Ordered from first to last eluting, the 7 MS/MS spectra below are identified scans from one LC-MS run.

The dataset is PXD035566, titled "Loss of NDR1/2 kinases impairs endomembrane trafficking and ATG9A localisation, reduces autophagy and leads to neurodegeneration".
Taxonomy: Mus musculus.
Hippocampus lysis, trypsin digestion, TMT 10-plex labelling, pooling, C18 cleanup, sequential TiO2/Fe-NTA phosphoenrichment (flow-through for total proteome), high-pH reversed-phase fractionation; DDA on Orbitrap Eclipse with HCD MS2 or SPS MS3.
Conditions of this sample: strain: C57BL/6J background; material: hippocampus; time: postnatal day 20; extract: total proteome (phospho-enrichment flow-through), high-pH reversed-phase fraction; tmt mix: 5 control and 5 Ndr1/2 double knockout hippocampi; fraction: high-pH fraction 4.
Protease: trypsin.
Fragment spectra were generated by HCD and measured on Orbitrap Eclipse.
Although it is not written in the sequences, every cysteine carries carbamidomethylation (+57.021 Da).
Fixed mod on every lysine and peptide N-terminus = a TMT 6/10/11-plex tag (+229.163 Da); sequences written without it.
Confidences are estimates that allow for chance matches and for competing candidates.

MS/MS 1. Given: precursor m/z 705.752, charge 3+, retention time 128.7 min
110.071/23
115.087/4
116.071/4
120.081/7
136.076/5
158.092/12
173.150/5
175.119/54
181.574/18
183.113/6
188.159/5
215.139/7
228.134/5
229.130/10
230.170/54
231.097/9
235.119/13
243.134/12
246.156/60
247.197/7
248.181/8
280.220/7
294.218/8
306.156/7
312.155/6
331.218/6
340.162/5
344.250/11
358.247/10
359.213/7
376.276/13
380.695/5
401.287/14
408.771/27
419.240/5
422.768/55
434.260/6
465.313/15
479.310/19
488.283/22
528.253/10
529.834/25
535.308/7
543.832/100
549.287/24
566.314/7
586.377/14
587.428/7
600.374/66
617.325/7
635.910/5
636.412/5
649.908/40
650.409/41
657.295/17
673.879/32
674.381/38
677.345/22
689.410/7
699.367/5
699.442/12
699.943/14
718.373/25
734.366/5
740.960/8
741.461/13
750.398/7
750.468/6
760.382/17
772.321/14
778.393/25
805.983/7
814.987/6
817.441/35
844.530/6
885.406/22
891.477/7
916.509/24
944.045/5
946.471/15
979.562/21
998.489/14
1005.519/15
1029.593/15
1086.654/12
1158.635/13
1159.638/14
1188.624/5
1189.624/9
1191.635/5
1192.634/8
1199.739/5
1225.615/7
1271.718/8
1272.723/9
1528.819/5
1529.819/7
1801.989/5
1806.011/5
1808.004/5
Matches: {"KQELELVVTELEAR": 0.99}
Mods: only the fixed ones | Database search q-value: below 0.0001 | Organism: Mus musculus | Neutral mass: 2114.234 Da
Labelled peaks: 175.119 [y1]; 246.156 [y2]; 488.283 [y4]; 617.325 [y5]; 718.373 [y6]; 817.441 [y7]; 916.509 [y8]; 1029.593 [y9]; 1158.635 [y10]; 1271.718 [y11]; 1528.819 [y13]; 587.428 [b1]; 294.218 [b1(2+)]; 358.247 [b2(2+)]; 844.530 [b3]; 422.768 [b3(2+)]; 479.310 [b4(2+)]; 1086.654 [b5]; 543.832 [b5(2+)]; 1199.739 [b6]; 600.374 [b6(2+)]; 649.908 [b7(2+)]; 699.442 [b8(2+)]; 158.092 [y1-NH3]; 229.130 [y2-NH3]; 740.960 [b9-H2O(2+)]; 215.139 [internal EL-CO]; 231.097 [internal TE]; 243.134 [internal EL]; 230.170 [tag ion]; 650.409 [b7(2+) iso1]; 699.943 [b8(2+) iso1]; 741.461 [b9-H2O(2+) iso1]; 1159.638 [y10 iso1]; 1272.723 [y11 iso1]; 1529.819 [y13 iso1]
Probably co-isolated: GFDQTINLILDESHER (3+, m/z 706.03): 434.260 [b2]; 528.253 [y4]; 549.287 [b3]; 657.295 [y5]; 677.345 [b4]; 772.321 [y6]; 778.393 [b5]; 885.406 [y7]; 891.477 [b6]; 998.489 [y8]; 1005.519 [b7]; 1225.615 [y10]

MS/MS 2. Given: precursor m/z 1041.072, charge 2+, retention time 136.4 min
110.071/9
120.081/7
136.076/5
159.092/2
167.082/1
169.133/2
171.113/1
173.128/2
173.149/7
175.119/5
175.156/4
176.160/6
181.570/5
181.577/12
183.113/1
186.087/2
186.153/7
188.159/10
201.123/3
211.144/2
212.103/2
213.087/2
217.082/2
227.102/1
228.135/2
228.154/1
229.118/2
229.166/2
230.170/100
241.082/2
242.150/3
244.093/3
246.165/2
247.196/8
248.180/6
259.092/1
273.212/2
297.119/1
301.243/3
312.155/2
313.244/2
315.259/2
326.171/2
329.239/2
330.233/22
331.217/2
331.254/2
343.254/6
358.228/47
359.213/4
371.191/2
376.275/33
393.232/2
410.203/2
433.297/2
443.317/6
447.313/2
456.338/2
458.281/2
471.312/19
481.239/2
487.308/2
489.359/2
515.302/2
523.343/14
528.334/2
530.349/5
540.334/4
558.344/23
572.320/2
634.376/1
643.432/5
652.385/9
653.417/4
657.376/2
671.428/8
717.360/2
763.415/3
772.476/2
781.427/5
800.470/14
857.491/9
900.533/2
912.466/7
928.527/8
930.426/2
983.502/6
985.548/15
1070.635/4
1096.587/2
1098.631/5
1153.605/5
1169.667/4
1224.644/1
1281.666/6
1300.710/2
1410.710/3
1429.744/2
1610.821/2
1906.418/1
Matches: {"QLSLEGAGLAMEEFK": 0.99}
Mods: only the fixed ones | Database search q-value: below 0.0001 | Organism: Mus musculus | Neutral mass: 2080.129 Da
Labelled peaks: 376.275 [y1]; 523.343 [y2]; 652.385 [y3]; 781.427 [y4]; 912.466 [y5]; 983.502 [y6]; 1096.587 [y7]; 1153.605 [y8]; 1224.644 [y9]; 1281.666 [y10]; 1410.710 [y11]; 1610.821 [y13]; 358.228 [b1]; 471.312 [b2]; 558.344 [b3]; 671.428 [b4]; 800.470 [b5]; 857.491 [b6]; 928.527 [b7]; 985.548 [b8]; 1098.631 [b9]; 1169.667 [b10]; 1300.710 [b11]; 1429.744 [b12]; 634.376 [y3-H2O]; 763.415 [y4-H2O]; 540.334 [b3-H2O]; 653.417 [b4-H2O]; 330.233 [a1]; 443.317 [a2]; 530.349 [a3]; 643.432 [a4]; 772.476 [a5]; 900.533 [a7]; 1070.635 [a9]; 171.113 [internal GL]; 173.128 [internal LS-CO]; 183.113 [internal LS-H2O]; 186.087 [internal GAG]; 201.123 [internal LS]; 241.082 [internal EE-H2O]; 242.150 [internal AGL]; 259.092 [internal EE]; 371.191 [internal LEGA]; 120.081 [F immonium]; 230.170 [tag ion]

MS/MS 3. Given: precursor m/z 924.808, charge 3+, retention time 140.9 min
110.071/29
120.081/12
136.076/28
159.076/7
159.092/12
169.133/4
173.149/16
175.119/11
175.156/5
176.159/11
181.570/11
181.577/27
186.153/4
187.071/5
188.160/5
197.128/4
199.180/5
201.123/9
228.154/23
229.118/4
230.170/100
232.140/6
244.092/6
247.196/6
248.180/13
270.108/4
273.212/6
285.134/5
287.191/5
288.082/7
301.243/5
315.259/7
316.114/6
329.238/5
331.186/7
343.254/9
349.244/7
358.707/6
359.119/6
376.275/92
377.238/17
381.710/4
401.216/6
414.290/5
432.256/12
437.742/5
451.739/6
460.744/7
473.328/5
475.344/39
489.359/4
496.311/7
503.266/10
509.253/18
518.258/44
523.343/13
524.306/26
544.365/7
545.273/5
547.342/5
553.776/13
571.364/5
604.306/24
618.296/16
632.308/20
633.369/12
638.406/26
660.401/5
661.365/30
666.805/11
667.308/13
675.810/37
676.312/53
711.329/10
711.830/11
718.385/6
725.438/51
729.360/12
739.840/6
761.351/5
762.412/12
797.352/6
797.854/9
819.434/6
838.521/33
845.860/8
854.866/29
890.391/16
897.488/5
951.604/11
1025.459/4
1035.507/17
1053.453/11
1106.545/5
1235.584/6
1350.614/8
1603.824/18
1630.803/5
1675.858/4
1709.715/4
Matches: {"FFHTGTDAEDAGDDLLLSYVK": 0.99}
Mods: only the fixed ones | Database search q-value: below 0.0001 | Organism: Mus musculus | Neutral mass: 2771.402 Da
Labelled peaks: 376.275 [y1]; 475.344 [y2]; 638.406 [y3]; 725.438 [y4]; 838.521 [y5]; 951.604 [y6]; 377.238 [b1]; 524.306 [b2]; 661.365 [b3]; 331.186 [b3(2+)]; 762.412 [b4]; 381.710 [b4(2+)]; 819.434 [b5]; 460.744 [b6(2+)]; 1035.507 [b7]; 518.258 [b7(2+)]; 1106.545 [b8]; 553.776 [b8(2+)]; 1235.584 [b9]; 618.296 [b9(2+)]; 1350.614 [b10]; 675.810 [b10(2+)]; 711.329 [b11(2+)]; 739.840 [b12(2+)]; 797.352 [b13(2+)]; 854.866 [b14(2+)]; 401.216 [b5-H2O(2+)]; 451.739 [b6-H2O(2+)]; 509.253 [b7-H2O(2+)]; 666.805 [b10-H2O(2+)]; 845.860 [b14-H2O(2+)]; 349.244 [a1]; 496.311 [a2]; 633.369 [a3]; 159.076 [internal TG]; 187.071 [internal DA]; 201.123 [internal LS]; 229.118 [internal DL]; 244.092 [internal DAG]; 285.134 [internal FH]; 288.082 [internal GDD]; 316.114 [internal DAE]; 359.119 [internal DAGD]; 110.071 [H immonium]; 120.081 [F immonium]; 136.076 [Y immonium]; 230.170 [tag ion]; 667.308 [b10-H2O(2+) iso1]; 676.312 [b10(2+) iso1]; 711.830 [b11(2+) iso1]; 797.854 [b13(2+) iso1]

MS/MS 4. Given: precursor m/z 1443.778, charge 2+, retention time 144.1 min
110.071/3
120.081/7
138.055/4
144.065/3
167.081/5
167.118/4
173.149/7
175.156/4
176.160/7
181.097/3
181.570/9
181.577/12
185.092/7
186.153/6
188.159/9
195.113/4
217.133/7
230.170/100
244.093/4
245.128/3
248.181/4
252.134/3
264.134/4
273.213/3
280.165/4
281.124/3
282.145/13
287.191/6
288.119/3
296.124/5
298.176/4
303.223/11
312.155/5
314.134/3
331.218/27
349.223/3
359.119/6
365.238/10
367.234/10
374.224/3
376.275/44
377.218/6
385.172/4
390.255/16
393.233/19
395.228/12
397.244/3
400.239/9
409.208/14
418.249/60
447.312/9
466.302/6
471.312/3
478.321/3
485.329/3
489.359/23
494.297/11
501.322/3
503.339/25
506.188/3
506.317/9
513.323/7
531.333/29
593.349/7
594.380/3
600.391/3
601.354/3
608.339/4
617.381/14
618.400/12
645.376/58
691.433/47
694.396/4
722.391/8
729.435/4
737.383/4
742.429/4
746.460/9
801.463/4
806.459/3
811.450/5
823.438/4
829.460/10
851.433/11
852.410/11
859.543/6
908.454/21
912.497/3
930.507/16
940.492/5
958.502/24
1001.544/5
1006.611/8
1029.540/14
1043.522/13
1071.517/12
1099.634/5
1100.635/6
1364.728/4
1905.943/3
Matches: {"TSINPSEAPPSIVNEDFLQELK": 0.99}
Mods: only the fixed ones | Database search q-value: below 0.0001 | Organism: Mus musculus | Neutral mass: 2885.541 Da
Labelled peaks: 376.275 [y1]; 489.359 [y2]; 618.400 [y3]; 746.460 [y4]; 859.543 [y5]; 1006.611 [y6]; 1364.728 [y9]; 331.218 [b1]; 418.249 [b2]; 531.333 [b3]; 645.376 [b4]; 742.429 [b5]; 829.460 [b6]; 958.502 [b7]; 1029.540 [b8]; 600.391 [y3-H2O]; 729.435 [y4-NH3]; 400.239 [b2-H2O]; 513.323 [b3-H2O]; 811.450 [b6-H2O]; 940.492 [b7-H2O]; 303.223 [a1]; 390.255 [a2]; 503.339 [a3]; 617.381 [a4]; 801.463 [a6]; 930.507 [a7]; 1001.544 [a8]; 167.081 [internal PS-H2O]; 167.118 [internal PP-CO]; 185.092 [internal PS]; 195.113 [internal PP]; 244.093 [internal NE]; 264.134 [internal PPS-H2O]; 280.165 [internal PSI-H2O]; 282.145 [internal PPS]; 288.119 [internal SEA]; 296.124 [internal PSE-H2O]; 298.176 [internal PSI]; 314.134 [internal PSE]; 359.119 [internal NED]; 385.172 [internal PSEA]; 395.228 [internal PPSI]; 397.244 [internal PSIV]; 494.297 [internal PPSIV]; 506.188 [internal NEDF]; 608.339 [internal PPSIVN]; 120.081 [F immonium]; 230.170 [tag ion]

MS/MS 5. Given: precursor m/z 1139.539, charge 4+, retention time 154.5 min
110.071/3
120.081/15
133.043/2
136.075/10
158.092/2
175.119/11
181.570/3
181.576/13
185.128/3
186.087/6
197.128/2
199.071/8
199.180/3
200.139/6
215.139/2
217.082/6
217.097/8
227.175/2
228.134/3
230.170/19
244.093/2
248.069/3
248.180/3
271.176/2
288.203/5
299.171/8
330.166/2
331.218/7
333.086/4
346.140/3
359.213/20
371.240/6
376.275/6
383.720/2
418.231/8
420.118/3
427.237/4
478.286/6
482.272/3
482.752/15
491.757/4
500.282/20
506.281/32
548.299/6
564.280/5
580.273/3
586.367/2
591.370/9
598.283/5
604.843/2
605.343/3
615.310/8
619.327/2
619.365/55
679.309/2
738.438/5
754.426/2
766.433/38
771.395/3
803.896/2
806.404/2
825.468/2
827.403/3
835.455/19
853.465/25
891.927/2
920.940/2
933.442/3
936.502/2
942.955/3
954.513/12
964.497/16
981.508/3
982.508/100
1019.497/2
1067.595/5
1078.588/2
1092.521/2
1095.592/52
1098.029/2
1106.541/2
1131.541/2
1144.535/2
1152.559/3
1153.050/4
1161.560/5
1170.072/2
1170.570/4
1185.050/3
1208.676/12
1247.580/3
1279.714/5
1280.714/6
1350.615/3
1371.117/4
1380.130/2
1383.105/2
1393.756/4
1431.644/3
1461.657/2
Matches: {"EFIFSELLANLYSCGDQNTLM[Oxidation]EESAEQAQRRDEM[Oxidation]LR": 0.90}
Mods: oxidation on M21 and oxidation on M34 | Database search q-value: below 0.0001 | Organism: Mus musculus | Neutral mass: 4554.127 Da
Labelled peaks: 175.119 [y1]; 288.203 [y2]; 564.280 [y4]; 679.309 [y5]; 1350.615 [y34(3+)]; 359.213 [b1]; 506.281 [b2]; 619.365 [b3]; 766.433 [b4]; 853.465 [b5]; 982.508 [b6]; 1095.592 [b7]; 1208.676 [b8]; 1279.714 [b9]; 1393.756 [b10]; 158.092 [y1-NH3]; 271.176 [y2-NH3]; 371.240 [y3-CH4SO]; 500.282 [y4-CH4SO]; 615.310 [y5-CH4SO]; 835.455 [b5-H2O]; 964.497 [b6-H2O]; 331.218 [a1]; 478.286 [a2]; 591.370 [a3]; 738.438 [a4]; 825.468 [a5]; 954.513 [a6]; 1067.595 [a7]; 185.128 [internal LA]; 186.087 [internal AN]; 197.128 [internal TL-H2O]; 199.071 [internal SE-H2O]; 199.180 [internal LL-CO]; 200.139 [internal NL-CO]; 215.139 [internal TL]; 217.082 [internal SE]; 227.175 [internal LL]; 228.134 [internal NL]; 244.093 [internal DQ]; 248.069 [internal SC]; 299.171 [internal LAN]; 330.166 [internal SEL]; 333.086 [internal CGD]; 420.118 [internal SCGD]; 120.081 [F immonium]; 133.043 [C(cam) immonium]; 136.075 [Y immonium]; 230.170 [tag ion]; 1280.714 [b9 iso1]

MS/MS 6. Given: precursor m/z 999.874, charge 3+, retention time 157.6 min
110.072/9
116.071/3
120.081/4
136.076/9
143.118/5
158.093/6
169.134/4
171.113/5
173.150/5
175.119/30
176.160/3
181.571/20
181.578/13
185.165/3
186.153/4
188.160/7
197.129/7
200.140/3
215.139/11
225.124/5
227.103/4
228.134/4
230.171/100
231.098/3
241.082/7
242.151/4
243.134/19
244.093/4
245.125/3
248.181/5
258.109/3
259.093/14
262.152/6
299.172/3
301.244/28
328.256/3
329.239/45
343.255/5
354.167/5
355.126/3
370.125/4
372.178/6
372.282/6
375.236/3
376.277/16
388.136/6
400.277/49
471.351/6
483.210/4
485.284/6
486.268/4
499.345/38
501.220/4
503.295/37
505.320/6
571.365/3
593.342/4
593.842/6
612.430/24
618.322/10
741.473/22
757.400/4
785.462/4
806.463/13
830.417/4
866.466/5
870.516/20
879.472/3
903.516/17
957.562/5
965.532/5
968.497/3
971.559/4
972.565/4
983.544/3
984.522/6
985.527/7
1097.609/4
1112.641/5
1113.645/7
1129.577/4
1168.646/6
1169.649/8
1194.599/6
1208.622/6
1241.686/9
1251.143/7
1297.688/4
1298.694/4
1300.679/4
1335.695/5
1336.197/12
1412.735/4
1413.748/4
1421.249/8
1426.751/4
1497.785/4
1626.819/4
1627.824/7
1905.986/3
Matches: {"VAVLEEELELSNQEALNLRDQLSR": 0.99}
Mods: only the fixed ones | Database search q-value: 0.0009 | Organism: Mus musculus | Neutral mass: 2996.600 Da
Labelled peaks: 175.119 [y1]; 262.152 [y2]; 375.236 [y3]; 503.295 [y4]; 618.322 [y5]; 593.342 [y10(2+)]; 329.239 [b1]; 400.277 [b2]; 499.345 [b3]; 612.430 [b4]; 741.473 [b5]; 870.516 [b6]; 1112.641 [b8]; 1241.686 [b9]; 158.093 [y1-NH3]; 245.125 [y2-NH3]; 485.284 [y4-H2O]; 486.268 [y4-NH3]; 757.400 [y6-NH3]; 983.544 [y8-H2O]; 984.522 [y8-NH3]; 1097.609 [y9-NH3]; 1168.646 [y10-NH3]; 1297.688 [y11-NH3]; 1626.819 [y14-NH3]; 301.244 [a1]; 372.282 [a2]; 471.351 [a3]; 143.118 [internal AV-CO]; 171.113 [internal AV]; 200.140 [internal LN-CO]; 215.139 [internal LE-CO]; 225.124 [internal LE-H2O]; 228.134 [internal LN]; 231.098 [internal EE-CO]; 241.082 [internal EE-H2O]; 242.151 [internal QL]; 243.134 [internal LE]; 244.093 [internal DQ]; 258.109 [internal QE]; 259.093 [internal EE]; 299.172 [internal ALN]; 354.167 [internal LEE-H2O]; 370.125 [internal EEE-H2O]; 372.178 [internal LEE]; 388.136 [internal EEE]; 501.220 [internal LEEE]; 230.171 [tag ion]; 593.842 [y10(2+) iso1]; 985.527 [y8-NH3 iso1]; 1169.649 [y10-NH3 iso1]; 1298.694 [y11-NH3 iso1]; 1627.824 [y14-NH3 iso1]

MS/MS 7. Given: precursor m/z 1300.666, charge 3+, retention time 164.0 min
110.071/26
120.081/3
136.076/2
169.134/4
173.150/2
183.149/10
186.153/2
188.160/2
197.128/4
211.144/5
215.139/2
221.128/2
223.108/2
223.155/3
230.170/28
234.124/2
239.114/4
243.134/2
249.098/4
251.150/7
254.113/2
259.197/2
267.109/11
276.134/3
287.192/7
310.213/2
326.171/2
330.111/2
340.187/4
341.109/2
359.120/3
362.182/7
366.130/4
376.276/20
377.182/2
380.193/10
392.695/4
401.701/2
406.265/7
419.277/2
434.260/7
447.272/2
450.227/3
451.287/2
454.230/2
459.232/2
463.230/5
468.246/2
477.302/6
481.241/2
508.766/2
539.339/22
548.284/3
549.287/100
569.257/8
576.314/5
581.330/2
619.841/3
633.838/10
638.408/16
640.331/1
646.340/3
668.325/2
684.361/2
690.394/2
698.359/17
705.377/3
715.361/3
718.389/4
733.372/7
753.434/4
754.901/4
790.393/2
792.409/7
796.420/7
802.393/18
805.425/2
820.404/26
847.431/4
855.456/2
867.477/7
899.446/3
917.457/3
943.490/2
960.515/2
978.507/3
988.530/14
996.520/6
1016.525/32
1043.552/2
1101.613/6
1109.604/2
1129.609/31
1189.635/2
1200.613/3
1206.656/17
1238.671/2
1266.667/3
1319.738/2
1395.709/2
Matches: {"GFDPSSPVLHELTFQAM[Oxidation]SYDLLPIENDVYK": 0.99}
Mods: oxidation on M17 | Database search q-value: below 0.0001 | Organism: Mus musculus | Neutral mass: 3898.976 Da
Labelled peaks: 376.276 [y1]; 539.339 [y2]; 638.408 [y3]; 753.434 [y4]; 867.477 [y5]; 996.520 [y6]; 1109.604 [y7]; 1206.656 [y8]; 1319.738 [y9]; 287.192 [b1]; 434.260 [b2]; 549.287 [b3]; 646.340 [b4]; 733.372 [b5]; 820.404 [b6]; 917.457 [b7]; 1016.525 [b8]; 1129.609 [b9]; 1266.667 [b10]; 633.838 [b10(2+)]; 1395.709 [b11]; 698.359 [b11(2+)]; 754.901 [b12(2+)]; 805.425 [b13(2+)]; 978.507 [b16(2+)]; 1189.635 [y8-NH3]; 715.361 [b5-H2O]; 802.393 [b6-H2O]; 899.446 [b7-H2O]; 796.420 [b13-H2O(2+)]; 259.197 [a1]; 406.265 [a2]; 705.377 [a5]; 792.409 [a6]; 988.530 [a8]; 1101.613 [a9]; 1238.671 [a10]; 169.134 [internal PV-CO]; 183.149 [internal LP-CO]; 197.128 [internal PV]; 211.144 [internal LP]; 215.139 [internal LT]; 223.155 [internal LH-CO]; 239.114 [internal HE-CO]; 243.134 [internal EL]; 249.098 [internal HE-H2O]; 251.150 [internal LH]; 267.109 [internal HE]; 276.134 [internal FQ]; 310.213 [internal PVL]; 340.187 [internal PIE]; 341.109 [internal END-H2O]; 359.120 [internal END]; 362.182 [internal LHE-H2O]; 366.130 [internal SYD]; 377.182 [internal TFQ]; 380.193 [internal LHE]; 447.272 [internal PVLH]; 454.230 [internal PIEN]; 468.246 [internal PSSPV]; 481.241 [internal HELT]; 569.257 [internal PIEND]; 576.314 [internal PVLHE]; 581.330 [internal PSSPVL]; 668.325 [internal PIENDV]; 110.071 [H immonium]; 120.081 [F immonium]; 136.076 [Y immonium]; 230.170 [tag ion]